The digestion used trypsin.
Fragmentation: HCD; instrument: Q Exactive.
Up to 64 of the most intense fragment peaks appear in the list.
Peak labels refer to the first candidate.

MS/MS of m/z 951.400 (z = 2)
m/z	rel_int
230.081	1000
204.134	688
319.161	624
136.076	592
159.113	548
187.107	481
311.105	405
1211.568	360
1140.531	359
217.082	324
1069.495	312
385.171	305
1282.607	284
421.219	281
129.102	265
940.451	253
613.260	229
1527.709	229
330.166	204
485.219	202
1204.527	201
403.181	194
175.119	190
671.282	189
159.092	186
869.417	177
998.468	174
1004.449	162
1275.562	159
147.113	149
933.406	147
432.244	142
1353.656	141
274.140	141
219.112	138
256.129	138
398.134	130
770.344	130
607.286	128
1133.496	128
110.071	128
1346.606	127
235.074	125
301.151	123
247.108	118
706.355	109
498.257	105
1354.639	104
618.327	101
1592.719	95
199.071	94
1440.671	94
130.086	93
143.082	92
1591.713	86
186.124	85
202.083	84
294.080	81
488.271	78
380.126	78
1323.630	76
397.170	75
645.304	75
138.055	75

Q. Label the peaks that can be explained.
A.
136.076	imm(Y)
175.119	y(1)
247.108	b(2)-CH4SO
301.151	int SAAA
311.105	b(2)
380.126	b(3)-H2O
398.134	b(3)
421.219	y(3)-CH4SO
485.219	y(3)
607.286	y(5)-CH4SO
671.282	y(5)
706.355	y(6)-CH4SO
770.344	y(6)
869.417	y(7)-CH4SO
933.406	y(7)
940.451	y(8)-CH4SO
1004.449	y(8)
1069.495	y(9)-CH4SO
1133.496	y(9)
1140.531	y(10)-CH4SO
1204.527	y(10)
1211.568	y(11)-CH4SO
1275.562	y(11)
1282.607	y(12)-CH4SO
1346.606	y(12)
1440.671	y(14)-CH4SO
1527.709	y(15)-CH4SO
1591.713	y(15)
1592.719	y(15) isotope

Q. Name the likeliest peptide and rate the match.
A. YM[Oxidation]SSAAAAEAYVADYM[Oxidation]R
Assignment confidence: highly likely, 90%

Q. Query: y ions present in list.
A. y1, y3, y5, y6, y7, y8, y9, y10, y11, y12 and y15.

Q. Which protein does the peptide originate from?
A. YTH domain-containing protein 1 (Ythdc1, Q9VZQ1), residues 513 to 529.

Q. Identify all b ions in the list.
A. b2 and b3.